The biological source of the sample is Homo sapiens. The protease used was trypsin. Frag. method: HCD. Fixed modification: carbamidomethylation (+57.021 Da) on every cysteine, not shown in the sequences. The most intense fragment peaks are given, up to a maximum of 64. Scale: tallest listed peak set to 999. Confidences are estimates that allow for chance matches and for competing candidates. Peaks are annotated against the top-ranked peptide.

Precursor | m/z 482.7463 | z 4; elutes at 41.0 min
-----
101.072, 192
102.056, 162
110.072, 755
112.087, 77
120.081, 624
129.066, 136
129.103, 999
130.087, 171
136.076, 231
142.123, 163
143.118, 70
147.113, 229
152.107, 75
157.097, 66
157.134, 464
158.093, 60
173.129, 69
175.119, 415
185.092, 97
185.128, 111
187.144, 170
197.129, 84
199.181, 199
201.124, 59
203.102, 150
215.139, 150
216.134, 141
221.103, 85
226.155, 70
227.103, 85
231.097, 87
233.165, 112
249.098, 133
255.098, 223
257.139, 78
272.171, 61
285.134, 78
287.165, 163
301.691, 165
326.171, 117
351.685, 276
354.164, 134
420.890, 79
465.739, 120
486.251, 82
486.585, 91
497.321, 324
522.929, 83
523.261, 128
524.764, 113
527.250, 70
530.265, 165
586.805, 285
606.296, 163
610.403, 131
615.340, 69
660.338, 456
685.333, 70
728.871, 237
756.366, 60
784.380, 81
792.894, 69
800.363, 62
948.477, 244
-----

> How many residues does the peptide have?
15 amino acid residues.

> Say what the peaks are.
ion	m/z
y1 +R	175.119
y4++ +NRQ	287.165
y5++ +E	351.685
y7++ +LD	465.739
y8++ +E	530.265
y9++ +I	586.805
y10++ +F	660.338
y11++ +H	728.871
y11+++	486.251
y12++ +Q	792.894
b2 +LT	215.139
b6	756.366
y1-NH3	158.093
y5-NH3	685.333
y6-NH3	800.363
y12-NH3++	784.380
b2-H2O	197.129
b3-H2O	326.171
a2	187.144
int TE-CO	203.102
int TE	231.097
int HF-CO	257.139
int HF	285.134
immonium Q	101.072
immonium E	102.056
immonium H	110.072
immonium R-NH3	112.087
immonium F	120.081
y11+++ isotope	486.585

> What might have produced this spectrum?
LTEQHFIELDENRQR (0.99)

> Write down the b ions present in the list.
b2 and b6.

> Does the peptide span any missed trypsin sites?
1 altogether: after R13.

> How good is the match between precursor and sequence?
The calculated m/z comes out at 482.7460, for an error of +0.7 ppm.